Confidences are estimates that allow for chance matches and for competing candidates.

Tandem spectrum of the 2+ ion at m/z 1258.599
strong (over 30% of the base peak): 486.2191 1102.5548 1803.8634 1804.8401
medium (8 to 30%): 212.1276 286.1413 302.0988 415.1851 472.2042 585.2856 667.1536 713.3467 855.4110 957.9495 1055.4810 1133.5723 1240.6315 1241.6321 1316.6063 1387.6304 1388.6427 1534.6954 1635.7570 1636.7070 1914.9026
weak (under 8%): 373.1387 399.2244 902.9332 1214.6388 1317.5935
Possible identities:
1. LADDAVQPATFAFNAENEAWAHK [90%]
Modifications: none | Elemental formula: C113H162N30O36 | Calculated mass: 2515.1768 Da | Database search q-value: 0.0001 | Precursor neutral mass: 2515.183 Da | Stretches of unproven order: L1-D4, P8-A9, F13-N14, A15-E16, N17-K23
Peak identities: {"286.1413": "internal DAV", "302.0988": "internal ADD", "373.1387": "internal ENE", "415.1851": "b4", "486.2191": "b5", "585.2856": "b6", "713.3467": "b7", "855.4110": "y7", "957.9495": "y17-NH3^2", "1055.4810": "y9", "1316.6063": "y11", "1387.6304": "y12", "1388.6427": "y12+i", "1534.6954": "y13", "1635.7570": "y14", "1803.8634": "y16", "1914.9026": "y17-NH3"}

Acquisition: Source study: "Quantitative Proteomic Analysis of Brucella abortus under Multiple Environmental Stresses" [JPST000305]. Taxonomy: Brucella abortus. Conditions of this sample: strain: 104-M; material: cells. The proteins underwent trypsin digestion. Data were collected on Q Exactive.